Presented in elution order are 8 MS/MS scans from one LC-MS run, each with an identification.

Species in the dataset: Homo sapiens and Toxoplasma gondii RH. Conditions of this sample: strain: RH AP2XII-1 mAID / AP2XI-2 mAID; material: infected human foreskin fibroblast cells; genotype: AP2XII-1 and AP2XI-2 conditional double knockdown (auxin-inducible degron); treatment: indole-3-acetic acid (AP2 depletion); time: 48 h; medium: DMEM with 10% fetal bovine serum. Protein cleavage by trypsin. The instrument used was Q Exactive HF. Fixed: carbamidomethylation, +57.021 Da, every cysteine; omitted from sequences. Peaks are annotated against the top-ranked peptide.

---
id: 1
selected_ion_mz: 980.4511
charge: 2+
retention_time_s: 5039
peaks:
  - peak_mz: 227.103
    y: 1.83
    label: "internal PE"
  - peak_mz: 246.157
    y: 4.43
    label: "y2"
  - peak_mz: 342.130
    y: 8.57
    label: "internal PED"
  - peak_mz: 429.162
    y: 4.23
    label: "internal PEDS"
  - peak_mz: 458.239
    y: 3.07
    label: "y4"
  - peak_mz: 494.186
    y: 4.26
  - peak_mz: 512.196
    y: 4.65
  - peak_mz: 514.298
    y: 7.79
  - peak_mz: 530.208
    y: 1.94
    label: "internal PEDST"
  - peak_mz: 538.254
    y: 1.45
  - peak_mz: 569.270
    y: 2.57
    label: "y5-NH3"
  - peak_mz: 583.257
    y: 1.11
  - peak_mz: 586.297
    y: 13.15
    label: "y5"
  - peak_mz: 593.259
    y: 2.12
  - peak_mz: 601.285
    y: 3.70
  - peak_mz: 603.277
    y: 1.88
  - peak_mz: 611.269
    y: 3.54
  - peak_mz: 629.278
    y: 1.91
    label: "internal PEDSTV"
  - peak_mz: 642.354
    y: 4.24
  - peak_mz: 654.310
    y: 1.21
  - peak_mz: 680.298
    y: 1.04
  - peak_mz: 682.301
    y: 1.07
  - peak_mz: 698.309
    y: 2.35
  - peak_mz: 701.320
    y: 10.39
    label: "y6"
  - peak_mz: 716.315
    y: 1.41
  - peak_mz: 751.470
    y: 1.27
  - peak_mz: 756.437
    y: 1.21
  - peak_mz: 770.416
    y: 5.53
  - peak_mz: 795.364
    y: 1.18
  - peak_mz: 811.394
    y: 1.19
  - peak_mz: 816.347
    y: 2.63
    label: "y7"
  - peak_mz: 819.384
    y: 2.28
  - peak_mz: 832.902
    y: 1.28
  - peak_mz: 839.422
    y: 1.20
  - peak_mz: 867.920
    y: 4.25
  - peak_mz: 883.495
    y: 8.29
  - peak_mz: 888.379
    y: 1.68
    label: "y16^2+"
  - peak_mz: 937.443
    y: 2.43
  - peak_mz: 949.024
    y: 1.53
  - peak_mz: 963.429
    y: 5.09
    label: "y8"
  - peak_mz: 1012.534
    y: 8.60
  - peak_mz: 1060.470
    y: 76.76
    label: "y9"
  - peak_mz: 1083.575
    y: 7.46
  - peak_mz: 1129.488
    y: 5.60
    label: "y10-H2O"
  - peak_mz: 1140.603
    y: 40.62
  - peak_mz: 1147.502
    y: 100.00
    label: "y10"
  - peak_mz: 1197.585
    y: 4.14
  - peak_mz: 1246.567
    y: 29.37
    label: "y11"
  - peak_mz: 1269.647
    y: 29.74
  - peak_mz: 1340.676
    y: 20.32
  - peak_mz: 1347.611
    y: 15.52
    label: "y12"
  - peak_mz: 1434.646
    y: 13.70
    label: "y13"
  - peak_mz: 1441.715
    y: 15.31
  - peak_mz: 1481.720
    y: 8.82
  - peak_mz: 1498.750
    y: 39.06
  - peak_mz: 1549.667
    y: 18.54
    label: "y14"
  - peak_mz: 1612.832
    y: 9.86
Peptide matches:
  ALPEDSTVSPFDDQPDAR	confident
Backbone bonds with an ion: 13 of 17 | Precursor neutral mass: 1958.888 Da
Likely also present: VTM(ox)LGTAEGAELQQPLER, 2+, precursor 980.00. Ions: 514.298 y4, 642.354 y5, 770.416 y6, 883.495 y7, 1083.575 y9, 1140.603 y10, 1269.647 y11, 1340.676 y12, 1498.750 y14

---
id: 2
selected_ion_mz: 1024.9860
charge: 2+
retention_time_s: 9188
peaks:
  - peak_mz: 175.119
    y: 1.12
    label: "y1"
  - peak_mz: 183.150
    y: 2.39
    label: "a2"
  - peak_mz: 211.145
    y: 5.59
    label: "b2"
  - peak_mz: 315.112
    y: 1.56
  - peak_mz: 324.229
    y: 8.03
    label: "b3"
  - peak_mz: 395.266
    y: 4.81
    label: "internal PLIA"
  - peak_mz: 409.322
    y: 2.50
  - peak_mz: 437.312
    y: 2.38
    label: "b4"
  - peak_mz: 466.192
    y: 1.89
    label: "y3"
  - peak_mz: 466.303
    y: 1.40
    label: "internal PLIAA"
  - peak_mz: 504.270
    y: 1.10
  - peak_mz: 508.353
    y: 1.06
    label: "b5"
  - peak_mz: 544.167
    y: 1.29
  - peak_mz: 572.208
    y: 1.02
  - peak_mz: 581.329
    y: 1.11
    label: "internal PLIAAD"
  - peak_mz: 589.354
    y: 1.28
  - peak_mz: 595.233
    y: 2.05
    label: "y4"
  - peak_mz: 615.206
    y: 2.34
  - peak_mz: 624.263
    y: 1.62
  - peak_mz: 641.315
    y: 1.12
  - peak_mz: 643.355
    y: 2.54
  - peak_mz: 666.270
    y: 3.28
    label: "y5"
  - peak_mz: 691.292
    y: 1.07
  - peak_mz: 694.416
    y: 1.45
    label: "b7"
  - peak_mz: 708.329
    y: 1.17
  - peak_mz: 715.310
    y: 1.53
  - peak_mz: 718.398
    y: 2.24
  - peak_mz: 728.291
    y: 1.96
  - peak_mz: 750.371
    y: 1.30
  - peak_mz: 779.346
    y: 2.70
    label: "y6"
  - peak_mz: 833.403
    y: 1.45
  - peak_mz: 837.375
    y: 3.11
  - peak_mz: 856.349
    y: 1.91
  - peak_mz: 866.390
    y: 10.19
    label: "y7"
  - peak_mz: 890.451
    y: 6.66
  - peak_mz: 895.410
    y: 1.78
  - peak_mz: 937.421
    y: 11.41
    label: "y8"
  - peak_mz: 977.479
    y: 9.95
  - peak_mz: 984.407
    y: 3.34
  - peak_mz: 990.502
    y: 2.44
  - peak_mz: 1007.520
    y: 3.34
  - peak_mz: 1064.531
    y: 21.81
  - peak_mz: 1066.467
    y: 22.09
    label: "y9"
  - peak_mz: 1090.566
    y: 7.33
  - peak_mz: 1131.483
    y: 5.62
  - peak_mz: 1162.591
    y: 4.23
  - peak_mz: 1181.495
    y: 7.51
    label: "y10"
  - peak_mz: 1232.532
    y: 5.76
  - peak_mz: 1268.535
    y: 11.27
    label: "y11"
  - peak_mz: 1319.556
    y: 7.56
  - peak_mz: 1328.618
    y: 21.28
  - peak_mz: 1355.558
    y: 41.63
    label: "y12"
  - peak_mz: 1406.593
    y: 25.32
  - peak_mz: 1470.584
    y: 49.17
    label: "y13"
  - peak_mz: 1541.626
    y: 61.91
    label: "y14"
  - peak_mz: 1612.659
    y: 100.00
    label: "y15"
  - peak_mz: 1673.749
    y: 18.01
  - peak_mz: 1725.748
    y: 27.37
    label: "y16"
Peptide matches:
  IPLIAADSSDEASLAEMCR	confident
Backbone bonds with an ion: 16 of 18 | Precursor neutral mass: 2047.957 Da

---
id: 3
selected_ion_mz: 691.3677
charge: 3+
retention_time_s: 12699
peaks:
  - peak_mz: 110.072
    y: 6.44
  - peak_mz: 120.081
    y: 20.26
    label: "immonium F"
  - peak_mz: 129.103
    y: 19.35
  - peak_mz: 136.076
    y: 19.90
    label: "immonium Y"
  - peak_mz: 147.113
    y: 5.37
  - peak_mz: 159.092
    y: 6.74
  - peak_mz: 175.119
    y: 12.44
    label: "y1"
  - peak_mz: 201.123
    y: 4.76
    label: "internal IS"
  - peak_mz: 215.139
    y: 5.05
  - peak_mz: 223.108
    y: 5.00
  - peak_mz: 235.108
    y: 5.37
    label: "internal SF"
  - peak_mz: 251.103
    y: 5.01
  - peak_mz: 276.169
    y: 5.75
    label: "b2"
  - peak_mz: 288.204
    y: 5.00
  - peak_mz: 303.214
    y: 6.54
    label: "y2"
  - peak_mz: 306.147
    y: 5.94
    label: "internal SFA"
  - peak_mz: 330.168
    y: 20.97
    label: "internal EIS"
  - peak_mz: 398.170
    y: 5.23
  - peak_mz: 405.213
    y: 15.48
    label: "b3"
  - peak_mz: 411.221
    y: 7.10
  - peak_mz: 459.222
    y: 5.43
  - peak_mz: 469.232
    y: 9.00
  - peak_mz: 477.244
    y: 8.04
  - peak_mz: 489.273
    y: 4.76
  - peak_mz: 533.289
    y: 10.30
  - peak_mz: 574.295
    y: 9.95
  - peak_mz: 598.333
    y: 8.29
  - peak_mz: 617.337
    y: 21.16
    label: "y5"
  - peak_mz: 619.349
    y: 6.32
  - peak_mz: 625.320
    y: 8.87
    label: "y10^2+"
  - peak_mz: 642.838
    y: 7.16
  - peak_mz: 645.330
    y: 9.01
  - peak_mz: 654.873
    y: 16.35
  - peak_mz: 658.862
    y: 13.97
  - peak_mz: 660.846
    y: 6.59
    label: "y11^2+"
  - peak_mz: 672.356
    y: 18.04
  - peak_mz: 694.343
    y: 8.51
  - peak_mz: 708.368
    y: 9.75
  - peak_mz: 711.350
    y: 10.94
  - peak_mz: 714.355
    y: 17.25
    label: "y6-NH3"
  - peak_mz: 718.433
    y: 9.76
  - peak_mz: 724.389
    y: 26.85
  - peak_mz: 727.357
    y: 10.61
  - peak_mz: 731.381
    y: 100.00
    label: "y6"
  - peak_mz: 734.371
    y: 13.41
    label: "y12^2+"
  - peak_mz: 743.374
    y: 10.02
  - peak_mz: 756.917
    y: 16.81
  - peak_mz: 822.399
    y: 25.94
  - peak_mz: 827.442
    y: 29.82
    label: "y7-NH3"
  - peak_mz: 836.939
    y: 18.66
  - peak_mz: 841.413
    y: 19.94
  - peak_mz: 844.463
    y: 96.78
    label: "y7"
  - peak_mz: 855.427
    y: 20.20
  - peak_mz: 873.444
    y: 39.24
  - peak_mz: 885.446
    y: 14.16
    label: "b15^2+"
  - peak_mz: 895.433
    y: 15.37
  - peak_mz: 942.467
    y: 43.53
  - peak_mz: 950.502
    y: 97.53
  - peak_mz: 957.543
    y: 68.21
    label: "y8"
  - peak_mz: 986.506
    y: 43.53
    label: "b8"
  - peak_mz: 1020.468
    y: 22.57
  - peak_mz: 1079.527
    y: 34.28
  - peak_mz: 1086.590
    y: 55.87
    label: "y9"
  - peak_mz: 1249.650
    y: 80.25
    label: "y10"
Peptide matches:
  FKEISFAYEILNNAEKR	confident
Backbone bonds with an ion: 12 of 16 | Precursor neutral mass: 2071.081 Da

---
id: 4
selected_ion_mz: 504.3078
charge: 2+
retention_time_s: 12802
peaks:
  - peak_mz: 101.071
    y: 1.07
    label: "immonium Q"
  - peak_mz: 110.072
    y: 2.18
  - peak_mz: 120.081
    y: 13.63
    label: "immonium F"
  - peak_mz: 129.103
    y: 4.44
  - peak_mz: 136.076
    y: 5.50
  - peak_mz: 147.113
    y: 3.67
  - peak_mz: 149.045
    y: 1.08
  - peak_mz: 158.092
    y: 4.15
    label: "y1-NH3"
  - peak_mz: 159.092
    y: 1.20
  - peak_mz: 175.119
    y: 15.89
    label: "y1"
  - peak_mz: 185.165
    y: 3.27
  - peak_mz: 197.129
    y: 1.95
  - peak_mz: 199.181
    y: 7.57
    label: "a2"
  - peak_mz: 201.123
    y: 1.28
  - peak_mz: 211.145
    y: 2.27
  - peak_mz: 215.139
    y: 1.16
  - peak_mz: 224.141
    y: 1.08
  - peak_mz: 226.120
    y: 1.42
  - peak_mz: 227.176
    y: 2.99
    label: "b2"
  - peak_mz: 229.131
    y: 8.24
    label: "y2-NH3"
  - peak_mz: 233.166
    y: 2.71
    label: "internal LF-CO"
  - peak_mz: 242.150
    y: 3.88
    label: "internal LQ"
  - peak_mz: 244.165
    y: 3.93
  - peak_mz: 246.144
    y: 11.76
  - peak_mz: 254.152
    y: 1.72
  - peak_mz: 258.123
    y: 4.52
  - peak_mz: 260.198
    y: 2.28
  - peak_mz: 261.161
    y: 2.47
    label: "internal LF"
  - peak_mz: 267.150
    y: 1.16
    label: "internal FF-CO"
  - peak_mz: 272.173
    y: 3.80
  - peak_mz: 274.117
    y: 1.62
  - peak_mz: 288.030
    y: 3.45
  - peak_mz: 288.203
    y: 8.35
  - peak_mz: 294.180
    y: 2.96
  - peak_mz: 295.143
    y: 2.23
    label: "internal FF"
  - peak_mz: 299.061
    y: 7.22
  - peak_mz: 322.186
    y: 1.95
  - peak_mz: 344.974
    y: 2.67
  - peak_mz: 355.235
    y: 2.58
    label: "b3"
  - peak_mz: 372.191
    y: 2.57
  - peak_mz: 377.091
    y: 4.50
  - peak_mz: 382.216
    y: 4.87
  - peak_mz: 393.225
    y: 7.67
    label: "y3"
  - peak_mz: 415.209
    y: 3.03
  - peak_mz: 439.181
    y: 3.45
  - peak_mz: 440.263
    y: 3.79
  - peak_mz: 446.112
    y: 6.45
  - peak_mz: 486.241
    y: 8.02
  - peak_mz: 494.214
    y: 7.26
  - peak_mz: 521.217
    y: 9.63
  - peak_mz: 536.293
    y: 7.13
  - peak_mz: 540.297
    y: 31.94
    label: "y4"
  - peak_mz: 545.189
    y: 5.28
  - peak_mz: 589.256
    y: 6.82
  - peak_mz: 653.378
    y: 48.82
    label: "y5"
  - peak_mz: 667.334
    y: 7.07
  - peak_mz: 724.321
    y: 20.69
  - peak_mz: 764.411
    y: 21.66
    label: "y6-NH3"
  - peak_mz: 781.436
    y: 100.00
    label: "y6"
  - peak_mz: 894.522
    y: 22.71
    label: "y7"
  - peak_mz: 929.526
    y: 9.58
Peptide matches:
  LLQLFFAR	confident
Backbone bonds with an ion: 6 of 7 | Precursor neutral mass: 1006.601 Da

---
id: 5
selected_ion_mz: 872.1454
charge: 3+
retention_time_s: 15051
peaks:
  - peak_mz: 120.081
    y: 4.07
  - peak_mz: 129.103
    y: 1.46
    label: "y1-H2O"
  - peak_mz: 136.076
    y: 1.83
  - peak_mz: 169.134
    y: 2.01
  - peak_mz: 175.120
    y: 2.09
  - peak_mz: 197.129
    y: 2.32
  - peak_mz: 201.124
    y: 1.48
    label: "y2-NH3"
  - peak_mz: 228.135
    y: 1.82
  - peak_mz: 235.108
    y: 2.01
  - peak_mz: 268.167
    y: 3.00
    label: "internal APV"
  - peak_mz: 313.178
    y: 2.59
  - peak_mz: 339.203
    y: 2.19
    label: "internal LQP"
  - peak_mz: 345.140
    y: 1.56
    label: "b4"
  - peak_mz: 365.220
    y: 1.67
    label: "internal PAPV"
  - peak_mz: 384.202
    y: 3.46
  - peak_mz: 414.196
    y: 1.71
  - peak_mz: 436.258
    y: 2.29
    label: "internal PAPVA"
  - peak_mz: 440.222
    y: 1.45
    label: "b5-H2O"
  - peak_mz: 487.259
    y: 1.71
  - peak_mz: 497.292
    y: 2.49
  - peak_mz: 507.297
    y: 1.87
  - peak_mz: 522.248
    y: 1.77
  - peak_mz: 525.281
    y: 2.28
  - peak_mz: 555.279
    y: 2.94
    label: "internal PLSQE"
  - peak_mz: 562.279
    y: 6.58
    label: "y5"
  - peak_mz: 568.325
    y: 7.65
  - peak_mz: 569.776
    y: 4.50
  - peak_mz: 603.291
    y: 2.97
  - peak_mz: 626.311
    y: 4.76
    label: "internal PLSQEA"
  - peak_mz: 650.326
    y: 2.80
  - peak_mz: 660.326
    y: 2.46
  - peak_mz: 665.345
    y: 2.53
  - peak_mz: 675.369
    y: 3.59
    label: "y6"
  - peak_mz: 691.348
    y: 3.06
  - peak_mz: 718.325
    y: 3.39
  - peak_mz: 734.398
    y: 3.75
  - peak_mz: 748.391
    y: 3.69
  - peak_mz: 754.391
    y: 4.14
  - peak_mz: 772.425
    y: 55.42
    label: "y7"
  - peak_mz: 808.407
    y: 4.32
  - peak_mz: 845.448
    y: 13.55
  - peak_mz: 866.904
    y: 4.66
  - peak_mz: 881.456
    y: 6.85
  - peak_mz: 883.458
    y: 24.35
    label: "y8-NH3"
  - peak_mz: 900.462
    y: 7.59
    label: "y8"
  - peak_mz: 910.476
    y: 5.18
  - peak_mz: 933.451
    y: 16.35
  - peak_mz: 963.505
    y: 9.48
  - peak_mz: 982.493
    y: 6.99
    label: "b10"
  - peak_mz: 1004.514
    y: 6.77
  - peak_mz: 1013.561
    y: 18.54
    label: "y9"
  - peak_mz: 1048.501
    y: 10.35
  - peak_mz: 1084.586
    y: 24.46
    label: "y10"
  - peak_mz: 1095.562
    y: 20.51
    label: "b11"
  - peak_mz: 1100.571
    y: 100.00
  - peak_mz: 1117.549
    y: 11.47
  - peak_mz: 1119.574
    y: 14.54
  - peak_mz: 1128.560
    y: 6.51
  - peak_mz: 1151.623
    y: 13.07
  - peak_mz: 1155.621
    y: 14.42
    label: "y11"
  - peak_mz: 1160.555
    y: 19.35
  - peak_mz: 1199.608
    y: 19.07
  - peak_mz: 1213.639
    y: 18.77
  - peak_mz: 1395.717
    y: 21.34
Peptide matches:
  GGETLEANPLLPAPVAALQPLSQEAK	fairly confident
Backbone bonds with an ion: 10 of 25 | Precursor neutral mass: 2613.414 Da

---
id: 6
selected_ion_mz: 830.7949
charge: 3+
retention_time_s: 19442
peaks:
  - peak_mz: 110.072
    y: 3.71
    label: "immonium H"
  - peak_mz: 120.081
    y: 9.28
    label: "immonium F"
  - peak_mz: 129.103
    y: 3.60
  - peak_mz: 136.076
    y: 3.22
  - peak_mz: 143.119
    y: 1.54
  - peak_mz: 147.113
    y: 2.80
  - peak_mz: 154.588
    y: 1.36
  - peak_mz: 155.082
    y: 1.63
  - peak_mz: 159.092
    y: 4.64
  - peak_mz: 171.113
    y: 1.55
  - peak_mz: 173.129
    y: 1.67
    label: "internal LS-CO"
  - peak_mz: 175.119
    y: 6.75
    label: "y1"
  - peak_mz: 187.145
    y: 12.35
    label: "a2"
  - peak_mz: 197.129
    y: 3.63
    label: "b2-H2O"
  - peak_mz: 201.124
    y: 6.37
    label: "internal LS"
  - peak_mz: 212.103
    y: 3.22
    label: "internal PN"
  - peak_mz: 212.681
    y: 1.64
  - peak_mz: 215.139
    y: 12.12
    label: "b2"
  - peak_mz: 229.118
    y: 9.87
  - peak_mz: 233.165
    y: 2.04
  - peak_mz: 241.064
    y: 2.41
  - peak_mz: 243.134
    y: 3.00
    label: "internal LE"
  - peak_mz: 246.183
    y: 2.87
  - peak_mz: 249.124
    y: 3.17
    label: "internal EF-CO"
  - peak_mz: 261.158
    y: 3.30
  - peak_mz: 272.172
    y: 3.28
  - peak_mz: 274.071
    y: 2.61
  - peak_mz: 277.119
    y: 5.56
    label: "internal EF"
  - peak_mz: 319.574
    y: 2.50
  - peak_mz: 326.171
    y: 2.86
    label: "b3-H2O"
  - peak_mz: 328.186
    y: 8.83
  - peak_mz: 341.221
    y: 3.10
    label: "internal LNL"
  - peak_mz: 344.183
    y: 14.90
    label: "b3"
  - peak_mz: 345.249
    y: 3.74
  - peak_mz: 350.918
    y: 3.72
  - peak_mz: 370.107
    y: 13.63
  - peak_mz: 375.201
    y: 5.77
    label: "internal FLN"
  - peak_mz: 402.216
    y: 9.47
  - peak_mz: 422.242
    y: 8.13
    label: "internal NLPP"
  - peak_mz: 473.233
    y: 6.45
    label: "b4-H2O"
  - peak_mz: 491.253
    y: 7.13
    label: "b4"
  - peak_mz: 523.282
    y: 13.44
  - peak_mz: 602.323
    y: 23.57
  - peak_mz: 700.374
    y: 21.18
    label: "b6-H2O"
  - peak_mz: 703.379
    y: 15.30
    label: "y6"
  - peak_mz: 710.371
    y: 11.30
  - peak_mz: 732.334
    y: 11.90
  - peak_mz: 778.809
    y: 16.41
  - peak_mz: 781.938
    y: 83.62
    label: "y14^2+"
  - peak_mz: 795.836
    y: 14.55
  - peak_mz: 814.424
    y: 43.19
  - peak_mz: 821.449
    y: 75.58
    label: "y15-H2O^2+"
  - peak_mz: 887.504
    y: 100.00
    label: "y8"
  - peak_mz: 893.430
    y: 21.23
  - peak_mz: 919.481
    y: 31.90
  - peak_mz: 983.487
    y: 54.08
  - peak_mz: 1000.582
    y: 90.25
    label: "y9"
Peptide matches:
  TLEFLNLPPNLTHIALQEALSR	fairly confident
Backbone bonds with an ion: 8 of 21 | Precursor neutral mass: 2489.363 Da

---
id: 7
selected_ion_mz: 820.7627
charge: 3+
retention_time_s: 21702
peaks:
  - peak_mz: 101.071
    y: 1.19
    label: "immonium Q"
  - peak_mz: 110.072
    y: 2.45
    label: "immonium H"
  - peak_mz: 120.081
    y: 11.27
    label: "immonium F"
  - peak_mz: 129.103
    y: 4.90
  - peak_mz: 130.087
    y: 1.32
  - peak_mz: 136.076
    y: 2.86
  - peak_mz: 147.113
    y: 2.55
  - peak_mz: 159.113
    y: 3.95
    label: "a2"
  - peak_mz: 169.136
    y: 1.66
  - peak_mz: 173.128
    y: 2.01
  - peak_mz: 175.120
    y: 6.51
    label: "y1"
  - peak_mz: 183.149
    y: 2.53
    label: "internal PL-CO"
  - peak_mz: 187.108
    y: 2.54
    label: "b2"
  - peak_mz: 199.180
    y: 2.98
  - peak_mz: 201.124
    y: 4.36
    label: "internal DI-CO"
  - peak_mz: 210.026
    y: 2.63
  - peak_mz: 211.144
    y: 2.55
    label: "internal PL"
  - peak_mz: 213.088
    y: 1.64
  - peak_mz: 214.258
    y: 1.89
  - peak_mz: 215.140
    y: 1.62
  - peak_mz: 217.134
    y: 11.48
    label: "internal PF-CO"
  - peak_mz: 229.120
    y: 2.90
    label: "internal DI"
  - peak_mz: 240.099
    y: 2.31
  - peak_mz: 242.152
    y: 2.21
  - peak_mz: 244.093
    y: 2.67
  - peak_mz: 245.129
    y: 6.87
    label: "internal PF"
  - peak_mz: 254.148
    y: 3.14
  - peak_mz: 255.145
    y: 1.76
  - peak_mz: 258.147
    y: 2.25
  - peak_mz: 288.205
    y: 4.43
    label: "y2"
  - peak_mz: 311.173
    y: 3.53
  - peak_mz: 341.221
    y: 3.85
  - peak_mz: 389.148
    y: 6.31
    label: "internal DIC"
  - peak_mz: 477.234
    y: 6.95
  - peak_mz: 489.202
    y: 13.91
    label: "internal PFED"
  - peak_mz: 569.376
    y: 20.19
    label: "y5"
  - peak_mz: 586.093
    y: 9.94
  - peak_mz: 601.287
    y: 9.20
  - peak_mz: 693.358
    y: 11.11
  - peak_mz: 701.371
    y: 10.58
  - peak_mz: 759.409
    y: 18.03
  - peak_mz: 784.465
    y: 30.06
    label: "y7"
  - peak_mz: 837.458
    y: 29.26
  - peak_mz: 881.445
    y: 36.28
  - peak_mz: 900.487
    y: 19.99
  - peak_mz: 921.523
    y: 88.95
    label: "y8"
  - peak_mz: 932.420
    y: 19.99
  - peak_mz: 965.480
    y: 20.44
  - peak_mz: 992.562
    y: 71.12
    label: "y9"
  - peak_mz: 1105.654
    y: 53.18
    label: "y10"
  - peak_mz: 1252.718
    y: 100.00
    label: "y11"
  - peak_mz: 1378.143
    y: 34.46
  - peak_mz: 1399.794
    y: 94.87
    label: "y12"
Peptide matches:
  SVPFEDICLFFLAHSQPLALR	confident
Backbone bonds with an ion: 10 of 20 | Precursor neutral mass: 2459.266 Da

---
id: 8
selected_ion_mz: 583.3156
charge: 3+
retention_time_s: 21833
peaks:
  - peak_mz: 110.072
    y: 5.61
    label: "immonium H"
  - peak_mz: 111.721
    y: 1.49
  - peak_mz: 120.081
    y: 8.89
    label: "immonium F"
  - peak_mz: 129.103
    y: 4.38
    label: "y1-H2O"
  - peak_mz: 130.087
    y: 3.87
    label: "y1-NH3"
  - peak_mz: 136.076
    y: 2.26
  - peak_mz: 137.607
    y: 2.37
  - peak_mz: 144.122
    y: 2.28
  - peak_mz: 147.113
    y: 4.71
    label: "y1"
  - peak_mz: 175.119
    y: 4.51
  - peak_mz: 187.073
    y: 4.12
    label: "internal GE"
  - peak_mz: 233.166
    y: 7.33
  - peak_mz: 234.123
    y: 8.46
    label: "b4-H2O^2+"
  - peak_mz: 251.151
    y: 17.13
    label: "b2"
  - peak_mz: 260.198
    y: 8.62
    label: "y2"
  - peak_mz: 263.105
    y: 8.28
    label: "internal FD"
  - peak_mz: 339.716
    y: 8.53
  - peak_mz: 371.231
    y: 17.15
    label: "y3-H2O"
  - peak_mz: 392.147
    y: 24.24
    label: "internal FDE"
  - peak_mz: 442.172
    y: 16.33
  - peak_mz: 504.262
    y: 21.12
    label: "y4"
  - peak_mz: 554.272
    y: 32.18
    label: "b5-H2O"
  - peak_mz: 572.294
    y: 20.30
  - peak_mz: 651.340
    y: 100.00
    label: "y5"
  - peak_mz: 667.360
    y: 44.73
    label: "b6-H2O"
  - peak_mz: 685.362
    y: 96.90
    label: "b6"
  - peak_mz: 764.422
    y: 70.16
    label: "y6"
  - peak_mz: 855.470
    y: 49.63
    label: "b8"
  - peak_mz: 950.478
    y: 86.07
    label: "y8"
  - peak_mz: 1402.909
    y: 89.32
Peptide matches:
  LHFSSLLGELFDELK	confident
Backbone bonds with an ion: 9 of 14 | Precursor neutral mass: 1746.925 Da